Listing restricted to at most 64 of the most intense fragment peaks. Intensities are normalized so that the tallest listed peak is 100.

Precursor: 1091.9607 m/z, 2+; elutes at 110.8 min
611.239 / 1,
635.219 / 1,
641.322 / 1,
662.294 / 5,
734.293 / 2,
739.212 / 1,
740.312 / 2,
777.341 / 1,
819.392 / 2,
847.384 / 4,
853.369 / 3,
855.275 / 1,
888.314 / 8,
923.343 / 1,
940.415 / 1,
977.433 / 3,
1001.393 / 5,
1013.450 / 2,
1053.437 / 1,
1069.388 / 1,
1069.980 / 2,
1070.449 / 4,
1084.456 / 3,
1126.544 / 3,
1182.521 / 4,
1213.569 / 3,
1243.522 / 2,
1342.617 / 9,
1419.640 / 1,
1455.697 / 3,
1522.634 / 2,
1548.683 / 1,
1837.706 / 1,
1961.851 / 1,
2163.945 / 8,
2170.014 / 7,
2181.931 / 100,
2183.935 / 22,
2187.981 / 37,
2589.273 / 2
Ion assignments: {"611.239": "b5", "662.294": "y6", "853.369": "b7", "888.314": "y8", "1001.393": "y9", "1182.521": "b10", "1243.522": "y11"}
Peptide call: GYFNEELSEILSDPSDDTK + an aluminium ion in place of three protons (+23.958 Da) (site open)
P(correct): 40%
Measured neutral mass: 2181.907 Da

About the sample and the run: The sample analysed here came from Homo sapiens. Cleaved with trypsin. Acquisition instrument: timsTOF Pro 2.